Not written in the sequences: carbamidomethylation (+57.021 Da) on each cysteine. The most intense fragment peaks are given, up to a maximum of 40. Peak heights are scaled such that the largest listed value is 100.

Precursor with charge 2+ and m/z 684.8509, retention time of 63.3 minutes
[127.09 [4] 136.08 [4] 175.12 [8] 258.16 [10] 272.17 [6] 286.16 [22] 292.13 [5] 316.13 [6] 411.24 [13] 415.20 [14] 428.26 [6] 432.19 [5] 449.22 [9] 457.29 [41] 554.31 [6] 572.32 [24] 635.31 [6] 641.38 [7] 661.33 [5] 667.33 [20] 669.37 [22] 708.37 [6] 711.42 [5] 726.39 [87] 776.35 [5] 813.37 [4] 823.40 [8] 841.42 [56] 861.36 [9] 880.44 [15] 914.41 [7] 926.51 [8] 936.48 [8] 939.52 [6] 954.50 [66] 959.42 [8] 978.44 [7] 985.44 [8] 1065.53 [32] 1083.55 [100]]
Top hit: VWELDGPN(deam)GKPR (0.99)
Formula: C61H93N17O19
Cleavages seen: 10 of 11
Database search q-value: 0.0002
Source protein: Eukaryotic translation initiation factor 3 subunit I (BN1205_083580, B9PTM0)
Taxon: Toxoplasma gondii
Precursor neutral mass: 1367.687 Da
Ion assignments: 175.12 y1 | 258.16 a2 | 272.17 y2 | 286.16 b2 | 316.13 WE internal | 415.20 b3 | 457.29 y4 | 572.32 y5 | 635.31 y11^2 | 669.37 y6 | 726.39 y7 | 823.40 y8-18 | 841.42 y8 | 954.50 y9 | 1065.53 y10-18 | 1083.55 y10

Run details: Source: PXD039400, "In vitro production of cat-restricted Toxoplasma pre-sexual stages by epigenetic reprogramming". The study covers Homo sapiens and Toxoplasma gondii RH. Recorded for this sample: strain: RH AP2XII-1 mAID / AP2XI-2 mAID; material: infected human foreskin fibroblast cells; genotype: AP2XII-1 and AP2XI-2 conditional double knockdown (auxin-inducible degron); treatment: indole-3-acetic acid (AP2 depletion); time: 48 h; medium: DMEM with 10% fetal bovine serum. Digestion enzyme: trypsin. Acquisition instrument: Q Exactive HF.